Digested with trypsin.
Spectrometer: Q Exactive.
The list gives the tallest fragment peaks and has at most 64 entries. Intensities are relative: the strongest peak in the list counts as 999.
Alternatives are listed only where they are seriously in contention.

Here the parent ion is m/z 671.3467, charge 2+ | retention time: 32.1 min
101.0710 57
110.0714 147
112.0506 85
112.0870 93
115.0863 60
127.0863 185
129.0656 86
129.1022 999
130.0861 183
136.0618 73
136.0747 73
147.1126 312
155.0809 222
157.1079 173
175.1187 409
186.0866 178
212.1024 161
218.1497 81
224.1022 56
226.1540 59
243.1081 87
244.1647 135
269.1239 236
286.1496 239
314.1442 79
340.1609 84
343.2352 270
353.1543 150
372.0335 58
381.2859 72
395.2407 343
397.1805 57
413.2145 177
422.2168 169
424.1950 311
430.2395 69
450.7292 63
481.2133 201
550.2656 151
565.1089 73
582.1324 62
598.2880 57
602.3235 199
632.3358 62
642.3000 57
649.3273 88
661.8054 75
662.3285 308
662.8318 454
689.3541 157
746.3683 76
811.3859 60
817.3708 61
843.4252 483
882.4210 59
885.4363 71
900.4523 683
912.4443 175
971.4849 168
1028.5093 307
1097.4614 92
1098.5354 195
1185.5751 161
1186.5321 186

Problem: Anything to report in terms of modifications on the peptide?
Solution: Nope.

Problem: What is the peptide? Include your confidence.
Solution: RSPQEAAATPGTR
Certainty: 0.99

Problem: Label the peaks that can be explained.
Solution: Imm-Q (101.0710), Imm-R-NH3 (112.0870), y1-H2O+ (157.1079), y1+ (175.1187), y4-NH3+ (413.2145), y4+ (430.2395), b5+ (598.2880), y6+ (602.3235), precursor-H2O++ (662.3285), precursor-NH3++ (662.8318), b8+ (811.3859), b9+ (912.4443), y11+ (1098.5354), y12+ (1185.5751)

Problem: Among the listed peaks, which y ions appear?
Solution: y1, y4, y6, y11 and y12.

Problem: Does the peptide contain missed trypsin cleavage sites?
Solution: 1; cleavage was missed after R1.

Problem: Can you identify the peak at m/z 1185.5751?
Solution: m/z 1185.5751 represents y12+, namely the last 12 residues (SPQEAAATPGTR), charge 1+.

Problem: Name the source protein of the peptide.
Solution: CRACD like (CRACDL, A0A1D5Q703, Macaca mulatta), residues 751 to 763 (other genes whose proteins hold it: 1).